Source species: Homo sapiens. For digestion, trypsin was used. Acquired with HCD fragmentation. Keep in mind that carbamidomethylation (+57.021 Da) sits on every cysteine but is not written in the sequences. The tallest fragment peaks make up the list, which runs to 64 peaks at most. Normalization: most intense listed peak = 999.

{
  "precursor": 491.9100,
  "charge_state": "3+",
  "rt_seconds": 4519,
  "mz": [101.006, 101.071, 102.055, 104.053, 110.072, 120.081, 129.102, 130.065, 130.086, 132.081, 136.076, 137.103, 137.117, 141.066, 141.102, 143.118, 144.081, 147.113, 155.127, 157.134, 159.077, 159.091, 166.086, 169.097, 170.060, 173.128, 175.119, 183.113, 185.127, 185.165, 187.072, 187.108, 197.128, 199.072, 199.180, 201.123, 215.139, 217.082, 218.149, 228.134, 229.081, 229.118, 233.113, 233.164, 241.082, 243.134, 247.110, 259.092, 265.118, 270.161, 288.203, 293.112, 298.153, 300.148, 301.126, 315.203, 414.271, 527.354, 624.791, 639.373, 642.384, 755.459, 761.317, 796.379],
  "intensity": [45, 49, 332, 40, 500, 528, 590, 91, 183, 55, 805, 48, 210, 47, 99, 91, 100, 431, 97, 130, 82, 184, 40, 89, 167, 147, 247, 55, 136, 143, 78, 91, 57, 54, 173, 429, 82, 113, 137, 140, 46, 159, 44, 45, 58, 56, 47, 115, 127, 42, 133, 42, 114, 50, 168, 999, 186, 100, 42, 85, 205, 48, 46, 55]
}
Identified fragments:
ion	m/z
y(1)	147.11
y(2)	218.15
y(3)	315.20
y(4)	414.27
y(5)	527.35
y(6)	642.38
b(6)	761.32
y(1)-H2O	129.10
y(1)-NH3	130.09
y(2)-NH3	201.12
b(2)-NH3	298.15
imm E	102.06
imm W	159.09
Best match: WKN(deam)SDEADLVPAK, 0.99
Modified residues: deamidation on N3
Backbone bonds with an ion: 7 of 12
Measured neutral mass: 1472.708 Da
Stretches of unproven order: W1-E6